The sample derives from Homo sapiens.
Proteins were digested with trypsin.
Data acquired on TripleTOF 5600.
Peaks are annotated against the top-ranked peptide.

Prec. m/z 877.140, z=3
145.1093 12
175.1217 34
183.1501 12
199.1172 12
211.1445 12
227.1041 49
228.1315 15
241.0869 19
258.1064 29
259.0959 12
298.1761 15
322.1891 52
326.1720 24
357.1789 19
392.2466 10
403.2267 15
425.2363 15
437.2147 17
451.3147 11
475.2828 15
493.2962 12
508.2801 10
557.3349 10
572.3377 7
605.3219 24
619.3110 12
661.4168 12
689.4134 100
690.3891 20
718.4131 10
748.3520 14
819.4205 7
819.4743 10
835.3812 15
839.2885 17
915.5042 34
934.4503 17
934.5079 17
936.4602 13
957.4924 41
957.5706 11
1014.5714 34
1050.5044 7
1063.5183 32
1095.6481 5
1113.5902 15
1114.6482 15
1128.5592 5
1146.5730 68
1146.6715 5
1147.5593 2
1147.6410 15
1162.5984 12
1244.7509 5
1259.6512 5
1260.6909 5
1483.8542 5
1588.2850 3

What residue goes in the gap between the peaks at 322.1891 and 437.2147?
The gap is 115.0256, which matches aspartate (D), residue mass 115.0269.

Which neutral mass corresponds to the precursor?
Mass (neutral) 2628.398 Da, computed as (m/z − 1.00728) × 3.

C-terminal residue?
Arginine (R).

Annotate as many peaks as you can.
175.12 [y1]; 183.15 [int(LP-CO)]; 211.14 [int(LP)]; 227.10 [int(PE)]; 258.11 [int(QE)]; 298.18 [int(TPV)]; 322.19 [y2]; 326.17 [int(VPE)]; 357.18 [int(VQE)]; 392.25 [b1]; 425.24 [int(VPEV)]; 437.21 [y3]; 475.28 [b2-H2O]; 493.30 [b2]; 572.34 [b3-H2O]; 661.42 [a4]; 689.41 [b4]; 748.35 [y6]; 835.38 [y7]; 915.50 [b6]; 936.46 [y8]; 1014.57 [b7]; 1095.65 [b8-H2O]; 1128.56 [y10-H2O]; 1146.57 [y10]; 1259.65 [y11]; 1483.85 [b11]

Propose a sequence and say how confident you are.
  [iTRAQ8plex]-STPVPEVVQELPLTSPVDDFR	0.99

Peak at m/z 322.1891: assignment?
The peak at m/z 322.1891 belongs to y2, i.e. the last 2 residues (FR), charge 1+.